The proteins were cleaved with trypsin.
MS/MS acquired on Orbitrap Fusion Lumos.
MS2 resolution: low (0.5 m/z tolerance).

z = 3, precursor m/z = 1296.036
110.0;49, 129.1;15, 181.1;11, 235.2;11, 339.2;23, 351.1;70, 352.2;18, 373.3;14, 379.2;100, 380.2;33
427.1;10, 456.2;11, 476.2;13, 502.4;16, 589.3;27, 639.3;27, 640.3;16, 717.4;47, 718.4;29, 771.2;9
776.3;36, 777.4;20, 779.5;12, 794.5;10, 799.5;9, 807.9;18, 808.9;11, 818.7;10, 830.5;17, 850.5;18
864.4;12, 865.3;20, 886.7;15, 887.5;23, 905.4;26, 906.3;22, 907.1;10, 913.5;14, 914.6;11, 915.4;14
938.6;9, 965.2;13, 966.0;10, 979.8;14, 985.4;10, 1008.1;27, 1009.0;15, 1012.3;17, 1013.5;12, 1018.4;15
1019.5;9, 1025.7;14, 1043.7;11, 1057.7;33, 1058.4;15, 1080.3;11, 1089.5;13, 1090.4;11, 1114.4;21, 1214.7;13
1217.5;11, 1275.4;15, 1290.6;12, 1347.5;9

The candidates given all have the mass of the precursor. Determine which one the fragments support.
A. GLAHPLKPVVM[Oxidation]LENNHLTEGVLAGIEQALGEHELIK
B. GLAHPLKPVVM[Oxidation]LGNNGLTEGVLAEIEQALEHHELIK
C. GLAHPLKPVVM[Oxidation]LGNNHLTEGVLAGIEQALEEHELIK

Candidate B. Compare the matched b and y ions: 11 for A, 27 for B and 11 for C.

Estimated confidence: confident
Fragment ions: imm. H = 110.0, y1-H2O = 129.1, a4 = 351.1, y3 = 373.3, b4 = 379.2, b4+i = 380.2, b5 = 476.2, y4 = 502.4, b6 = 589.3, y5 = 639.3, b7 = 717.4, b7+i = 718.4, y6 = 776.3, y6+i = 777.4, b15^2 = 779.5, b16^2 = 807.9, y14^2 = 830.5, b17^2 = 864.4, y7 = 905.4, b9 = 913.5, b18^2 = 915.4, y17^2 = 965.2, b19^2 = 979.8, b20^2 = 1008.1, y8 = 1018.4, y8+i = 1019.5, b21^2 = 1057.7, y19^2 = 1080.3, y9 = 1089.5, y9+i = 1090.4, y10 = 1217.5